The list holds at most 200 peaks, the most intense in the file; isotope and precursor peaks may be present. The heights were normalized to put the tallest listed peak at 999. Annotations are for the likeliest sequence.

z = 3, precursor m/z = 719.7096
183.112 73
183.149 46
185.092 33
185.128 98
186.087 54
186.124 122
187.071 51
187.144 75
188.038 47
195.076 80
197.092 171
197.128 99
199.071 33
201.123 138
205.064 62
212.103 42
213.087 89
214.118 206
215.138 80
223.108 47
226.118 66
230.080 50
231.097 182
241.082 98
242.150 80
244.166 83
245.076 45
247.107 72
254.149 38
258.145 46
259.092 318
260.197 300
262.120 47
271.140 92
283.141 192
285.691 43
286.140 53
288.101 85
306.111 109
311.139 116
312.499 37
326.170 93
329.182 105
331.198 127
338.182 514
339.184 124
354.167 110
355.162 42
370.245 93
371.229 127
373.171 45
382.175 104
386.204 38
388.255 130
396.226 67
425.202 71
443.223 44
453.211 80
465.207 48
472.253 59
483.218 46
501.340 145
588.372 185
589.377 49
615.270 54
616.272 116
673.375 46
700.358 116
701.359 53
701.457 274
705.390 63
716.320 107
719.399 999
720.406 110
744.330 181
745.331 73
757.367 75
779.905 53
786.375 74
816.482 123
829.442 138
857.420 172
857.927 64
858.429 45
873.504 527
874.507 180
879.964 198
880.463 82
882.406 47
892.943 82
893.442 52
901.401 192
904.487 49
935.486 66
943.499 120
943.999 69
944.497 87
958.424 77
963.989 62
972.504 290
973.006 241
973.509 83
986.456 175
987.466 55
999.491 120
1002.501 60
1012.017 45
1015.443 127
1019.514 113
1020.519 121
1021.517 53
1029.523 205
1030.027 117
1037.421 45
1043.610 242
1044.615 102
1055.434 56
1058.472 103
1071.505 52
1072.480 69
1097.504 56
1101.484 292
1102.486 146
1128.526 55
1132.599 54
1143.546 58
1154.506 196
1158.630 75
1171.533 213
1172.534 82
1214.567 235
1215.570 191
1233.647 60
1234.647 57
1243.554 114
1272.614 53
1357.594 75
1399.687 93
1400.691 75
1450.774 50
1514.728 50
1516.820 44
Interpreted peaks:
  260.197 y2 +LK
  388.255 y3 +Q
  501.340 y4 +L
  588.372 y5 +S
  701.457 y6 +L
  816.482 y7 +D
  873.504 y8 +G
  1043.610 y10 +GI
  1158.630 y11 +N(deam)
  779.905 y14++ +RDE
  829.442 y15++ +V
  879.964 y16++ +T
  972.504 y18++ +GQ
  1029.523 y19++ +N
  214.118 b2 +VN
  271.140 b3 +G
  999.491 b9
  1171.533 b11 +N(deam)G
  370.245 y3-H2O
  371.229 y3-NH3
  935.486 y17-NH3++
  963.989 y18-NH3++
  1020.519 y19-H2O++
  197.092 b2-NH3
  382.175 b4-NH3
  483.218 b5-NH3
  1154.506 b11-NH3
  186.124 a2
  1143.546 a11
  286.140 internal N(deam)GI
  329.182 internal QTV
  373.171 internal GDLS
  386.204 internal GQTV
  472.253 internal TVRD
  589.377 y5 isotope
  874.507 y8 isotope
  880.463 y16++ isotope
  973.006 y18++ isotope
  973.509 y18++ 2nd isotope
  1030.027 y19++ isotope
  1044.615 y10 isotope
  1172.534 b11 isotope
Suggested sequence: VNGQTVRDEN(deam)GIGDLSLQLK
Certainty: 99%
Runners-up: none in contention
Modified residues: deamidation on N10; Elemental formula: C90H153N27O34; Calculated monoisotopic mass: 2156.1073 Da; Error: -0.2 ppm; Bond coverage: 16 of 19; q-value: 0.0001; Source protein: Transporter (CT1745, Q8KBP0); Location: 95-114; Measured neutral mass: 2156.107 Da

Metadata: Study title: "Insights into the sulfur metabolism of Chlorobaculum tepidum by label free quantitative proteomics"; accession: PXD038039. The sample was taken from Chlorobaculum tepidum TLS. Sample conditions: material: whole cell lysate; time: 20 hours post incubation. Cleavage enzyme: trypsin. MS/MS fragmentation: HCD.